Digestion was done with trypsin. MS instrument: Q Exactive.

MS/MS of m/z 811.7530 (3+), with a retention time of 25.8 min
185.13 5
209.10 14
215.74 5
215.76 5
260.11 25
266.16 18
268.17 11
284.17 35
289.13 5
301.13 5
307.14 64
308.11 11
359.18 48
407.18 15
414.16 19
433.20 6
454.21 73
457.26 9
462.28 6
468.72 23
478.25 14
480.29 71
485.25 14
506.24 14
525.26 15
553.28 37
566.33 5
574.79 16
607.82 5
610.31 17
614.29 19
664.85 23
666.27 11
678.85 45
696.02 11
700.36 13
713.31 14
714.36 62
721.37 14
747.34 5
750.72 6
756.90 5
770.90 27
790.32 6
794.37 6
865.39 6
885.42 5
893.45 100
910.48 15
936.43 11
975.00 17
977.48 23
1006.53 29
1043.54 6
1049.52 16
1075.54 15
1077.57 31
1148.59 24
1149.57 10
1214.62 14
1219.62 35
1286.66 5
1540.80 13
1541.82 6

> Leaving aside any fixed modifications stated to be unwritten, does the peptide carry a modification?
No, none.

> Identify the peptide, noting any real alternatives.
  IAYHEGGHALVAHALPNSDPVHK (prob. 99%)

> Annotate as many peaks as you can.
m/z 185.13: b_2
m/z 209.10: int HA
m/z 266.16: y_2-H2O
m/z 284.17: y_2
m/z 301.13: int YH
m/z 414.16: int PNSD
m/z 433.20: b_8²⁺
m/z 457.26: a_4
m/z 462.28: y_4-H2O
m/z 468.72: b_9²⁺
m/z 480.29: y_4
m/z 485.25: b_4
m/z 525.26: b_10²⁺
m/z 574.79: b_11²⁺
m/z 607.82: y_11²⁺
m/z 610.31: b_12²⁺
m/z 614.29: b_5
m/z 678.85: b_13²⁺
m/z 696.02: y_20³⁺
m/z 714.36: b_14²⁺
m/z 770.90: b_15²⁺
m/z 865.39: b_8
m/z 893.45: y_8
m/z 910.48: y_18²⁺
m/z 936.43: b_9
m/z 975.00: y_19²⁺
m/z 977.48: b_19²⁺
m/z 1006.53: y_9
m/z 1043.54: y_20²⁺
m/z 1049.52: b_10
m/z 1075.54: b_21²⁺
m/z 1077.57: y_10
m/z 1148.59: b_11
m/z 1214.62: y_11
m/z 1219.62: b_12
m/z 1540.80: b_15